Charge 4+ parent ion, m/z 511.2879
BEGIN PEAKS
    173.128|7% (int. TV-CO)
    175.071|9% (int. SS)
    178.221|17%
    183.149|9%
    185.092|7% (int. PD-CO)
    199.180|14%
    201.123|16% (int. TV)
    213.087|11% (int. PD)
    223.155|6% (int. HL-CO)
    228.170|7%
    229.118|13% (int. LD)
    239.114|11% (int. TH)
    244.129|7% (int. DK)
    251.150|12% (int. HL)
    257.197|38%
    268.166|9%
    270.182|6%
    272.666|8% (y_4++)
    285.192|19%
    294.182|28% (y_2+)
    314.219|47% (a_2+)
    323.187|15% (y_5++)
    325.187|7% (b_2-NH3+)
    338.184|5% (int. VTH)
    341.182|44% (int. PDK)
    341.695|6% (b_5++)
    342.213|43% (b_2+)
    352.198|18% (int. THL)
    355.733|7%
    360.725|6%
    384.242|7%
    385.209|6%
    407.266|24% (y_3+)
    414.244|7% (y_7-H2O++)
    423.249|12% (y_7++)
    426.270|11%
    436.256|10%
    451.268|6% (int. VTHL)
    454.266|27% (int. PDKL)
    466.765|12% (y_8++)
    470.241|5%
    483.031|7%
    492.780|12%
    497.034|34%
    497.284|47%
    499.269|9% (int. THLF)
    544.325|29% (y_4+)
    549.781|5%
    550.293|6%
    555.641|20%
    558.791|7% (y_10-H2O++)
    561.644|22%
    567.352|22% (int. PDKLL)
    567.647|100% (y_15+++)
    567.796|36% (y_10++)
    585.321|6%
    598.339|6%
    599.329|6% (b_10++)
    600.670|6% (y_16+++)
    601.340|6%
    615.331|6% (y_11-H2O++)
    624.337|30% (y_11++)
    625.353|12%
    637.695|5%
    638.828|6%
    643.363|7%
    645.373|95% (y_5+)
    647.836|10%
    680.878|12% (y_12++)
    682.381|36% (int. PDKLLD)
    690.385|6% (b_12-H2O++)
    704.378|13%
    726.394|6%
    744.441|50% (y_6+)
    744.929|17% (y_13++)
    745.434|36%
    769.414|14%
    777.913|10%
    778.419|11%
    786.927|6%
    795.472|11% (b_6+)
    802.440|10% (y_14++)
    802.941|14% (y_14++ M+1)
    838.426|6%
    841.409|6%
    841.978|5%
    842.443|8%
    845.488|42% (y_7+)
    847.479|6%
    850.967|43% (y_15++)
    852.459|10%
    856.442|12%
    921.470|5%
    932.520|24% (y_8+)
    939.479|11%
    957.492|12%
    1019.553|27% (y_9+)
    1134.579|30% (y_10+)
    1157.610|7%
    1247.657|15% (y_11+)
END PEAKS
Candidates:
  K(gg)VPDKLLDSSTVTHLFK, 98%
PTMs: a diglycine remnant of ubiquitin on K1
Formula: C92H152N24O28
Precursor mass error: +0.8 ppm
Matched intensity: 66%
Protein: Proteasome subunit alpha type-6 (PSMA6, P60900)
Position in protein: 55-71
Species: Homo sapiens
Neutral mass: 2041.122 Da

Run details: The biological material was derived from Homo sapiens. Experimental condition: strain: HEK293T; material: cells; genotype: mysterin RING finger mutant (H4014N) overexpression; extract: K-ε-GG ubiquitin remnant peptide enrichment. enzyme=trypsin. Spectra were recorded on Orbitrap Fusion Lumos using HCD fragmentation.